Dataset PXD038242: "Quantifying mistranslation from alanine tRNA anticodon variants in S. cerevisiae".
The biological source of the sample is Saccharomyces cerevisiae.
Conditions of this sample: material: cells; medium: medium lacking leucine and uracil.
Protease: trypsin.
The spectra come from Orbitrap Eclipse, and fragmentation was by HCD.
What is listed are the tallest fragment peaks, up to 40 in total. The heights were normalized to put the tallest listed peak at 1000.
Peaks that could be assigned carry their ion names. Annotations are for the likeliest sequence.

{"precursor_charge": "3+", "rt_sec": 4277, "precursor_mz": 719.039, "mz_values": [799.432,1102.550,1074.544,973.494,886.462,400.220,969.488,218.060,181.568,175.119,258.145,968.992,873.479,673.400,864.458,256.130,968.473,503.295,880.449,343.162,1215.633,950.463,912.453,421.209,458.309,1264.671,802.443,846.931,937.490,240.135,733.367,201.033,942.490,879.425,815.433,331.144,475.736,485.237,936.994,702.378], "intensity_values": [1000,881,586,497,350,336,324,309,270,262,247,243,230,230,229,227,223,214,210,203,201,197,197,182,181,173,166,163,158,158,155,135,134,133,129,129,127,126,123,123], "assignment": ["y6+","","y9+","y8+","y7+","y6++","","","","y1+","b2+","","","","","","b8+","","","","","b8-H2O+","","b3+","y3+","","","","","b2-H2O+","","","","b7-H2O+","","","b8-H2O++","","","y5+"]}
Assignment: SK[Acetyl]YLFDTAITSSPEDIK[Acetyl]R
Probability: 0.90
Mods: acetylation on K2 and acetylation on K17
Elemental formula: C96H151N23O33
Calculated mass: 2154.0845 Da
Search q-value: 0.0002
Protein: Phosphatidylinositol 4-kinase STT4 (STT4, P37297)
Organism: Saccharomyces cerevisiae
Observed mass: 2154.095 Da